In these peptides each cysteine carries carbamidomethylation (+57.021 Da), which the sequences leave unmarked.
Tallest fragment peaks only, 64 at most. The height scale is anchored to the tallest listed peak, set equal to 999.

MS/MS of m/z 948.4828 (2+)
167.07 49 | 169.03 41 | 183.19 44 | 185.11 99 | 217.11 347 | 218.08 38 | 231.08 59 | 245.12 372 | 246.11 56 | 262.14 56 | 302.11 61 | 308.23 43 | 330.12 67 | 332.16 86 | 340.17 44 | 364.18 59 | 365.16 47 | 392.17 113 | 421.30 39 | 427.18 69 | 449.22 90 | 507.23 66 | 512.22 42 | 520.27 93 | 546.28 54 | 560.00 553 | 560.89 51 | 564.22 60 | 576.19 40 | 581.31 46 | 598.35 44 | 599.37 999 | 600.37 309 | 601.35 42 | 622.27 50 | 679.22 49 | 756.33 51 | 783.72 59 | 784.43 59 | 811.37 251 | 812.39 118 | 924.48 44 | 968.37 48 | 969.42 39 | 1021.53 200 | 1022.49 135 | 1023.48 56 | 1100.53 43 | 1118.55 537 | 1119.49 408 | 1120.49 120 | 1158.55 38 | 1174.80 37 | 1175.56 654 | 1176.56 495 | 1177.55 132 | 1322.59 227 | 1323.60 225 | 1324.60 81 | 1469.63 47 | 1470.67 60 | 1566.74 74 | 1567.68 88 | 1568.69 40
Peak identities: 167.07: y1-H2O, 185.11: y1, 231.08: b2, 302.11: a3, 330.12: b3, 332.16: y2, 427.18: b4, 546.28: a5, 560.00: y10(2+), 581.31: y5-H2O, 599.37: y5, 600.37: y5 isotope, 811.37: y7, 812.39: y7 isotope, 924.48: y8, 1021.53: y9, 1022.49: y9 isotope, 1100.53: y10-H2O, 1118.55: y10, 1119.49: y10 isotope, 1158.55: y11-NH3, 1175.56: y11, 1176.56: y11 isotope, 1322.59: y12, 1323.60: y12 isotope, 1469.63: y13, 1566.74: y14, 1567.68: y14 isotope
Leading candidate: DDVPFFGPPLPDPAVFR[Label:13C(6)15N(4)] - firm, 99%
Elemental formula: C85[13C]6H128N16[15N]4O24; Theoretical neutral mass: 1894.9493 Da; Precursor error: +0.9 ppm; Intensity explained: 69%; Observed mass: 1894.951 Da

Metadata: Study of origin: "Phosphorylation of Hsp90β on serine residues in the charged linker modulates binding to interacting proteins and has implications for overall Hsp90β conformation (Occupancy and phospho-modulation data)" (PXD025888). Sampled organism(s): Homo sapiens. Data were collected on Orbitrap Fusion. Fragment tolerance: 0.5 m/z.